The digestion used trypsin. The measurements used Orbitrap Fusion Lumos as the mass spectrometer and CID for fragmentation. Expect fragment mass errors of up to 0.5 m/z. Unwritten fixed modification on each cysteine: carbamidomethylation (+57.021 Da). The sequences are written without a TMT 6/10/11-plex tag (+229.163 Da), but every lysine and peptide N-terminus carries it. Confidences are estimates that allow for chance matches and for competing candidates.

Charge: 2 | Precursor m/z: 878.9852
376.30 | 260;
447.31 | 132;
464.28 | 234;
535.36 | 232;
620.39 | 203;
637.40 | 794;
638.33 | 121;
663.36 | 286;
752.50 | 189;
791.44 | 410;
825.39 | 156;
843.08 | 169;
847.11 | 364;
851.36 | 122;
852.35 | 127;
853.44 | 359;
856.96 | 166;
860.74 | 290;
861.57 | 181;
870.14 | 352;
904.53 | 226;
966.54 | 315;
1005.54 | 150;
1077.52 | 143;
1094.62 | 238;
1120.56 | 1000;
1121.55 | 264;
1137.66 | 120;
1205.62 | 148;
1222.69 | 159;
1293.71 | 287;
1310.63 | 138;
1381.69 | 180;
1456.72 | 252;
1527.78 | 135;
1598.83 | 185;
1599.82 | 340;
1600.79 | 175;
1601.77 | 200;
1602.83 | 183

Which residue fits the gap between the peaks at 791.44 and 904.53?
The observed gap, 113.09, agrees with the residue mass of leucine or isoleucine (L/I), 113.08.

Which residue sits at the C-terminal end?
Lysine, written K.

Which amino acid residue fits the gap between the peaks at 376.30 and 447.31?
The match is alanine (A): gap 71.01, residue mass 71.04.

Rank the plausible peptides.
#1 AYAQQLTDW[+3.9949]AK, probability 0.90

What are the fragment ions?
1120.56 b8
637.40 y3
791.44 b5
853.44 y5
870.14 precursor-H2O++
966.54 y6
1293.71 y9
663.36 b4
1121.55 b8 iso1
376.30 y1
1456.72 y10
1094.62 y7
464.28 b2
535.36 b3
904.53 b6
620.39 y3-NH3
752.50 y4
1381.69 b10
1222.69 y8
1005.54 b7
1205.62 y8-NH3
1077.52 y7-NH3
1310.63 b9
447.31 y2
638.33 y3 iso1

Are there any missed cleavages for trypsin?
No missed cleavages.